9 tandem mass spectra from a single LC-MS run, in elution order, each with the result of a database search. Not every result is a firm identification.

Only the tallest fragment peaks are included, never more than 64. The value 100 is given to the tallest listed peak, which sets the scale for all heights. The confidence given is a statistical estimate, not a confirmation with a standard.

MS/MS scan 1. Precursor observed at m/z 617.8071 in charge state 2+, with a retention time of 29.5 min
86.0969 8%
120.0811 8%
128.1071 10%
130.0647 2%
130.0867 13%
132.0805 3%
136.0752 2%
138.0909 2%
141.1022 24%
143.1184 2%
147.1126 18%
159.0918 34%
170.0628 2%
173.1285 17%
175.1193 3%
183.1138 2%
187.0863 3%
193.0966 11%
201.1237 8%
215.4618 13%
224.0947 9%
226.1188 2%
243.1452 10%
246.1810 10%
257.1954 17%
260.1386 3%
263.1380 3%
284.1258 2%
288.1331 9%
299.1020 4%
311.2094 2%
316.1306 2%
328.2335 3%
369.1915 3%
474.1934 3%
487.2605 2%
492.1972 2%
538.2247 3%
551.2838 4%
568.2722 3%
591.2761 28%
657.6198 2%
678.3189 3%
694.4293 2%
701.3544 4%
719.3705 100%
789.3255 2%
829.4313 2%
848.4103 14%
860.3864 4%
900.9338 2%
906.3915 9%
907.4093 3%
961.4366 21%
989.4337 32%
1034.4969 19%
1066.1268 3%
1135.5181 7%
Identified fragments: y1-NH3 at 130.0867, y1 at 147.1126, immonium W at 159.0918, a2 at 173.1285, b2-H2O at 183.1138, b2 at 201.1237, int APG at 226.1188, y2 at 246.1810, int TW-CO at 260.1386, int TW at 288.1331, int WE at 316.1306, b3-H2O at 369.1915, int PAPGE[Cation:Na] at 474.1934, y5 at 551.2838, y10(2+) at 568.2722, y7-H2O at 701.3544, y7 at 719.3705, y8 at 848.4103, a9 at 961.4366, b9 at 989.4337, y9 at 1034.4969
Assignment: VTWEPAPGEVK, carrying a sodium ion in place of a proton (+21.982 Da) at an undetermined site (prob. 90%)
From protein: Collagen alpha-1(XII) chain (Col12a1, Q60847) | Neutral mass: 1233.600 Da

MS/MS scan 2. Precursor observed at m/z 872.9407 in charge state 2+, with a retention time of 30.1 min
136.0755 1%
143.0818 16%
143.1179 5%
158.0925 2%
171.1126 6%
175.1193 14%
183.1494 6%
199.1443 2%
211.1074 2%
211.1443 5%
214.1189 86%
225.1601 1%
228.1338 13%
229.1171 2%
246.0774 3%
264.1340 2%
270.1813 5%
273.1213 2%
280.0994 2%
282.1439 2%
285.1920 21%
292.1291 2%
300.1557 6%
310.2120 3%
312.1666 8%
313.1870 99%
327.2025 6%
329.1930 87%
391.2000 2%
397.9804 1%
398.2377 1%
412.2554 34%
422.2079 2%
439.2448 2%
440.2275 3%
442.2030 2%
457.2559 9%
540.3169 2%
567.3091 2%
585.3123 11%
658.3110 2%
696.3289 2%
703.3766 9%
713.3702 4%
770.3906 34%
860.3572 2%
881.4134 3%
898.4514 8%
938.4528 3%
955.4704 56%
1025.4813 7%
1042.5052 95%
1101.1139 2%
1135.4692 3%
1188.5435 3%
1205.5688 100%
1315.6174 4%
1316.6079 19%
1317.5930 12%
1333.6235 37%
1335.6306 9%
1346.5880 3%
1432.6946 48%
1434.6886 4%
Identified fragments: immonium Y at 136.0755, b1 at 143.0818, int AV-CO at 143.1179, y1-NH3 at 158.0925, int AV at 171.1126, y1 at 175.1193, int VV at 199.1443, b2 at 214.1189, int VQ at 228.1338, int QY-CO at 264.1340, int AVV at 270.1813, int SGQ at 273.1213, a3 at 285.1920, int QY at 292.1291, y3-NH3 at 312.1666, b3 at 313.1870, int VVQ at 327.2025, y3 at 329.1930, int VQY at 391.2000, int AVVQ at 398.2377, b4 at 412.2554, y4-H2O at 439.2448, y4-NH3 at 440.2275, int QGQQ at 442.2030, y4 at 457.2559, b5 at 540.3169, y5 at 585.3123, y12-H2O(2+) at 658.3110, b6 at 703.3766, y6 at 713.3702, y7 at 770.3906, y8 at 898.4514, y9-NH3 at 938.4528, y9 at 955.4704, y10-NH3 at 1025.4813, y10 at 1042.5052, y11-NH3 at 1188.5435, y11 at 1205.5688, y12-H2O at 1315.6174, y12-NH3 at 1316.6079, y12 at 1333.6235, y13 at 1432.6946
Assignment: [Carbamyl]-VAVVQYSGQGQQQPGR (prob. 90%)
Molecular formula: C73H117N25O25 | Intensity explained: 92% | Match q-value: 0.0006 | From protein: Collagen alpha-1(VI) chain (Col6a1, Q04857) | Neutral mass: 1743.867 Da | Residues whose order the peaks leave open: P14-G15

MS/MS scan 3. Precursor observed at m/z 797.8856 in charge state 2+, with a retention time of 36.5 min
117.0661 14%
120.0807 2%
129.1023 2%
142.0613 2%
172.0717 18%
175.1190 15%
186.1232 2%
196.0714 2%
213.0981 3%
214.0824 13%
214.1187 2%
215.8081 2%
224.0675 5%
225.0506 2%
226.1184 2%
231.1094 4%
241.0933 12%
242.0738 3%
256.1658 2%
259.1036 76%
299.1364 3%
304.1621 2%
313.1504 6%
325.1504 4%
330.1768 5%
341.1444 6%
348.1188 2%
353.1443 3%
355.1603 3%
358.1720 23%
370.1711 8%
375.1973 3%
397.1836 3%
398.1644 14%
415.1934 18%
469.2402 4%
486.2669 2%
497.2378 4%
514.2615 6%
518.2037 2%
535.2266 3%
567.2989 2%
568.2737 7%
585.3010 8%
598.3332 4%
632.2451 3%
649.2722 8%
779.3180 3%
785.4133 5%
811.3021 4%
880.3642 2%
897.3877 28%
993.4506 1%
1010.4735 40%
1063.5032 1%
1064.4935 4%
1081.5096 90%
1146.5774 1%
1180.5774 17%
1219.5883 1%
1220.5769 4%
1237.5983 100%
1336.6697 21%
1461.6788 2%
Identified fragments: a1 at 117.0661, immonium F at 120.0807, y1 at 175.1190, int NV-CO at 186.1232, int NV at 214.1187, a2 at 231.1094, b2-H2O at 241.0933, b2-NH3 at 242.0738, int VGV at 256.1658, b2 at 259.1036, y2 at 304.1621, a3 at 330.1768, b3-NH3 at 341.1444, b3 at 358.1720, y3 at 375.1973, b4-H2O at 397.1836, b4-NH3 at 398.1644, b4 at 415.1934, a5 at 486.2669, b5-NH3 at 497.2378, b5 at 514.2615, y4-NH3 at 518.2037, y4 at 535.2266, b6-NH3 at 568.2737, b6 at 585.3010, y5-NH3 at 632.2451, y5 at 649.2722, y6-NH3 at 779.3180, y7-NH3 at 880.3642, y7 at 897.3877, y8-NH3 at 993.4506, y8 at 1010.4735, y9-H2O at 1063.5032, y9 at 1081.5096, y10 at 1180.5774, y11-H2O at 1219.5883, b11 at 1220.5769, y11 at 1237.5983, y12 at 1336.6697
Assignment: [Carbamidomethyl]-SNVGVALTFNC[Carbamidomethyl]AER (prob. 45%) or none of these (prob. 55%)
Neutral mass: 1593.757 Da

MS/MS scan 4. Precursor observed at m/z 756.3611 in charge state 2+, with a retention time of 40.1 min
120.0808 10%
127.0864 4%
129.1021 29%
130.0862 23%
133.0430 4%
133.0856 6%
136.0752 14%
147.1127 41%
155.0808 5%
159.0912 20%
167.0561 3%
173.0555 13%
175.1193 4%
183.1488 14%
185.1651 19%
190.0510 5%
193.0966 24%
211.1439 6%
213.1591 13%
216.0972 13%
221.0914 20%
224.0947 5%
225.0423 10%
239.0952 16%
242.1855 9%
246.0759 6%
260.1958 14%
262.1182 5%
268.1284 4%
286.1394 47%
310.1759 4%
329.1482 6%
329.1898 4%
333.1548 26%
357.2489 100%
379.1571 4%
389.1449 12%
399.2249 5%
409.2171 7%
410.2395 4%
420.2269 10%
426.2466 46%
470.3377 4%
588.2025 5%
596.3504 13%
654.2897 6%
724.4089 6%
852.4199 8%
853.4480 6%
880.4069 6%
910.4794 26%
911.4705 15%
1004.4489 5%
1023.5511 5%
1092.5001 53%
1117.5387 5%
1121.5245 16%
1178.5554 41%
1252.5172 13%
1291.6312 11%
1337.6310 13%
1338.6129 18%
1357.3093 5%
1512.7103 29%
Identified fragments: y1-H2O at 129.1021, y1-NH3 at 130.0862, immonium C(cam) at 133.0430, immonium Y at 136.0752, y1 at 147.1127, a2 at 193.0966, b2 at 221.0914, y2-H2O at 242.1855, y2 at 260.1958, y3 at 420.2269, y5 at 654.2897, b10 at 1092.5001, y9 at 1121.5245, y10 at 1178.5554, b11 at 1252.5172, y11 at 1291.6312
Assignment: GYLGPEQLPDC[Carbamidomethyl]LK, carrying a sodium ion in place of a proton (+21.982 Da) at an undetermined site (prob. 90%)
From protein: Malate dehydrogenase, mitochondrial (Mdh2, P08249) | Neutral mass: 1510.708 Da

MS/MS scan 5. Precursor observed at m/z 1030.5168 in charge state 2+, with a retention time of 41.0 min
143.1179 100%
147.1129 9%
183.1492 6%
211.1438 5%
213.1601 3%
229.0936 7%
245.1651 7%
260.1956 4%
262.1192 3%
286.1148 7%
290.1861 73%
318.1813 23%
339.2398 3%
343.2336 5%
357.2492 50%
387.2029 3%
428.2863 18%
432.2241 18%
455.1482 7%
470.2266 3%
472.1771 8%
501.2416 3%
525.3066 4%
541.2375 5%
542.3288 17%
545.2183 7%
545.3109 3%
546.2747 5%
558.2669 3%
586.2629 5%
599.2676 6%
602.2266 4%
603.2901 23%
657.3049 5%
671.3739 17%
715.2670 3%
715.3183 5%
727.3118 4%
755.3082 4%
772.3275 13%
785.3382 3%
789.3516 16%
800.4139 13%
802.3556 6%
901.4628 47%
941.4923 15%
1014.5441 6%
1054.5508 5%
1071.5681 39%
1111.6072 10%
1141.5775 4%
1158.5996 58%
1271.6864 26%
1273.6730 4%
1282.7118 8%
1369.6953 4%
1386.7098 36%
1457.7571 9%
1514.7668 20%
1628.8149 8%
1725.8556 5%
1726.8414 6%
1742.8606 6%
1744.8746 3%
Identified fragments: a1 at 143.1179, y1 at 147.1129, int PL-CO at 183.1492, int PL at 211.1438, int NN at 229.0936, y2 at 260.1956, int FN at 262.1192, int NNG at 286.1148, a2 at 290.1861, b2 at 318.1813, y3-H2O at 339.2398, y3 at 357.2492, y4 at 428.2863, b3 at 432.2241, y5-NH3 at 525.3066, y5 at 542.3288, b5-NH3 at 586.2629, b5 at 603.2901, b6-NH3 at 657.3049, y6 at 671.3739, b7-NH3 at 772.3275, b7 at 789.3516, y7 at 800.4139, y8 at 901.4628, y9 at 1014.5441, y10-NH3 at 1054.5508, y10 at 1071.5681, y11 at 1158.5996, y12 at 1271.6864, y13-NH3 at 1369.6953, y13 at 1386.7098, y14 at 1457.7571, y15 at 1514.7668, y16 at 1628.8149, y17 at 1742.8606
Assignment: [Carbamidomethyl]-IFNNGADLSGITEENAPLK (prob. 35%) or none of these (prob. 65%)
Neutral mass: 2059.019 Da

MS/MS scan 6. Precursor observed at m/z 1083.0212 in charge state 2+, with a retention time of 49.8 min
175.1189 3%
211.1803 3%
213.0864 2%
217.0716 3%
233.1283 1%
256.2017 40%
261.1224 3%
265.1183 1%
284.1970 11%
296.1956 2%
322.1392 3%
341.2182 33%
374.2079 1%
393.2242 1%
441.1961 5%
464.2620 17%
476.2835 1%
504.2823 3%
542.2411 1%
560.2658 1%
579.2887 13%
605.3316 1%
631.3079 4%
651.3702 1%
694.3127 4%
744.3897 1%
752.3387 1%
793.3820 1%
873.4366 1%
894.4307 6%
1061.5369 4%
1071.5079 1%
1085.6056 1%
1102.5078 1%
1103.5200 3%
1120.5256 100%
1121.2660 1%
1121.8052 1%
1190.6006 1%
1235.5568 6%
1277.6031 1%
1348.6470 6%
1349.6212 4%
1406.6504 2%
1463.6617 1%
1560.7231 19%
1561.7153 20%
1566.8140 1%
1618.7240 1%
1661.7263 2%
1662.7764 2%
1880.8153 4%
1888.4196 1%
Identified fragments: y1 at 175.1189, int PD at 213.0864, a2 at 256.2017, int YT at 265.1183, b2 at 284.1970, int GYT at 322.1392, b3 at 341.2182, y3 at 393.2242, int PDLD at 441.1961, y4 at 464.2620, a4 at 476.2835, b4 at 504.2823, y5 at 579.2887, b5 at 605.3316, y6 at 694.3127, y7 at 793.3820, y8 at 894.4307, y10-H2O at 1102.5078, y10 at 1120.5256, y11 at 1235.5568, y12 at 1348.6470, y13 at 1463.6617, y14 at 1560.7231, y14 iso1 at 1561.7153
Assignment: [Carbamidomethyl]-IIGYTPDLDPETVDDAFAR (prob. 75%) or none of these (prob. 25%)
Neutral mass: 2164.028 Da

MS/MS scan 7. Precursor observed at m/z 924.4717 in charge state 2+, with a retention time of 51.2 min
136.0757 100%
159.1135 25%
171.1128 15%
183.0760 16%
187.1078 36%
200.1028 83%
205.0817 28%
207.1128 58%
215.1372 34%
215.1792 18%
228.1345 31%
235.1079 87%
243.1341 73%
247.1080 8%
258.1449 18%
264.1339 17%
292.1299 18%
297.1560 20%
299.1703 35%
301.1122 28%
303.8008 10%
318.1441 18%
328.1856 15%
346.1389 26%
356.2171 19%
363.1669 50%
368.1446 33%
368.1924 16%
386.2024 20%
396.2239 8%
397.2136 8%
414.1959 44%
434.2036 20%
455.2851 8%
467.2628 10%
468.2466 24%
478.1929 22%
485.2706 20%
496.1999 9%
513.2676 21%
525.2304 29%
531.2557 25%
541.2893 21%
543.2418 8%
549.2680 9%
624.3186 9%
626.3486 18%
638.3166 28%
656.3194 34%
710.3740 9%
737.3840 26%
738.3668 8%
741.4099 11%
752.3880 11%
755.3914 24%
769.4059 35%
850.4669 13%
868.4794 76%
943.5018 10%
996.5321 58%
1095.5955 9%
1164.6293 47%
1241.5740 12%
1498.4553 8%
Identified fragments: immonium Y at 136.0757, y2 at 205.0817, a2 at 215.1372, b2 at 243.1341, int SVA at 258.1449, int IGQ at 299.1703, int GQD at 301.1122, int DLV at 328.1856, b3 at 356.2171, int AQY at 363.1669, y3 at 368.1446, int SVAQ at 386.2024, int IGQD at 414.1959, int AQYA at 434.2036, y4-H2O at 478.1929, y4 at 496.1999, b5 at 541.2893, b6-H2O at 638.3166, b6 at 656.3194, a7 at 741.4099, b7-NH3 at 752.3880, b7 at 769.4059, b8-H2O at 850.4669, b8 at 868.4794, b9 at 996.5321, b10 at 1095.5955, b11-H2O at 1164.6293
Assignment: LEIGQDLVQVSVAQYAD (prob. 99%)
Molecular formula: C81H130N20O29 | Intensity explained: 53% | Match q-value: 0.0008 | From protein: Collagen alpha-3(VI) chain (Col6a3, E9PWQ3) | Neutral mass: 1846.929 Da | Residues whose order the peaks leave open: L1-E2, G4-Q5, S11-A13, A16-D17

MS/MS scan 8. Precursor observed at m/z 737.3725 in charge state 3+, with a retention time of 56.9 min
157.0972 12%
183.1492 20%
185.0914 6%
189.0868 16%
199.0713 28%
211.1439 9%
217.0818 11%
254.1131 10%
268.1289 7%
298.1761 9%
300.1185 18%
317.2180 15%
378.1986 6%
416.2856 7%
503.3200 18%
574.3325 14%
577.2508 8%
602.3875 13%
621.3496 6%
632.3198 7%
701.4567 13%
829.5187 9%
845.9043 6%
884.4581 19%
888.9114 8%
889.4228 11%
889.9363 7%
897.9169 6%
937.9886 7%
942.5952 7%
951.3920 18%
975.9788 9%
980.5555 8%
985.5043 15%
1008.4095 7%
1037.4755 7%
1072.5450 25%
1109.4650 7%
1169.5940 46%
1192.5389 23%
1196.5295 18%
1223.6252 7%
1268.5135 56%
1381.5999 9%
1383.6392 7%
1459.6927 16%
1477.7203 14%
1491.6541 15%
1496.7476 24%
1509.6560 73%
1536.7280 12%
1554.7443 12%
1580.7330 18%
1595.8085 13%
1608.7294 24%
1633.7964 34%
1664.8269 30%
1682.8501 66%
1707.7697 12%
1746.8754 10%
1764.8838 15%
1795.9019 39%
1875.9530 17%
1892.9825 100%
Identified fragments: int VG at 157.0972, int PL-CO at 183.1492, a2 at 189.0868, b2-H2O at 199.0713, int PL at 211.1439, b2 at 217.0818, int PLS at 298.1761, b3-H2O at 300.1185, y3 at 317.2180, y4 at 416.2856, y5 at 503.3200, y6 at 602.3875, y7 at 701.4567, y8 at 829.5187, y18-H2O(2+) at 937.9886, y9 at 942.5952, y12 at 1223.6252, b12 at 1268.5135, b13 at 1381.5999, y13 at 1383.6392, b14-H2O at 1491.6541, y14 at 1496.7476, b14 at 1509.6560, a15 at 1580.7330, y15 at 1595.8085, b15 at 1608.7294, y16-H2O at 1664.8269, y16 at 1682.8501, b16 at 1707.7697, y17 at 1795.9019, y18-NH3 at 1875.9530, y18 at 1892.9825
Assignment: DTTPLSVLC[Carbamidomethyl]GADIQVVSVGIK with a calcium ion in place of two protons (+37.947 Da) (unlocalised) (prob. 90%)
From protein: Collagen alpha-1(VI) chain (Col6a1, Q04857) | Neutral mass: 2209.096 Da

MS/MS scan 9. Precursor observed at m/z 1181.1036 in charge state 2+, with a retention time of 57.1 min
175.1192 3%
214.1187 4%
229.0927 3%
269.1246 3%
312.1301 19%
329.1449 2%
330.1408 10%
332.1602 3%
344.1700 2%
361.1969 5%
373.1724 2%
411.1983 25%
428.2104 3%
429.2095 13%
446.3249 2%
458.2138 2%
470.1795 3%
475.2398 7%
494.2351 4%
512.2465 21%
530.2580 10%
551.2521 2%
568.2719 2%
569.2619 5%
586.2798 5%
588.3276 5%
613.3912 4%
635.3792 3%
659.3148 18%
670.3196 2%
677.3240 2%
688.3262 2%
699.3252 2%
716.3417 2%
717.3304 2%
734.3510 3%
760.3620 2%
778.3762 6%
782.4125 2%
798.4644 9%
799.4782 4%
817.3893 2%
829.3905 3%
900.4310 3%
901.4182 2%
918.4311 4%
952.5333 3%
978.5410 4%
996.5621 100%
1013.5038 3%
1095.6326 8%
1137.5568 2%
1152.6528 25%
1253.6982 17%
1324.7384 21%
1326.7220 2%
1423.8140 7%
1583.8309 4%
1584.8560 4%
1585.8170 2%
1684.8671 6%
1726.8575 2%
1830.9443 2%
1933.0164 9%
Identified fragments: y1 at 175.1192, b2 at 229.0927, b3-H2O at 312.1301, b3 at 330.1408, y2-NH3 at 344.1700, y2 at 361.1969, b4-H2O at 411.1983, b4 at 429.2095, y3-NH3 at 458.2138, y3 at 475.2398, b5-H2O at 512.2465, b5 at 530.2580, y4 at 588.3276, b6-H2O at 659.3148, b6 at 677.3240, b7-H2O at 760.3620, b7 at 778.3762, y6 at 798.4644, y8-H2O at 978.5410, y8 at 996.5621, y9 at 1095.6326, y10 at 1152.6528, y11 at 1253.6982, y12 at 1324.7384, y13 at 1423.8140, y14 at 1583.8309, y15 at 1684.8671, y17 at 1933.0164
Assignment: [Carbamyl]-GQTVTFTC[Carbamidomethyl]VATGVPTPIINWR (prob. 85%) or none of these (prob. 15%)
Molecular formula: C105H165N29O31S | Intensity explained: 78% | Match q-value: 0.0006 | From protein: Basement membrane-specific heparan sulfate proteoglycan core protein (Hspg2, Q05793) | Neutral mass: 2360.193 Da | Residues whose order the peaks leave open: G1-Q2, P14-T15, P16-I17

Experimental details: Derived from Mus musculus. Conditions of this sample: strain: C57BL/6; material: knee joint cartilage; health: osteoarthritis (anterior cruciate ligament transection). Proteolysis: trypsin. MS used: Q Exactive HF.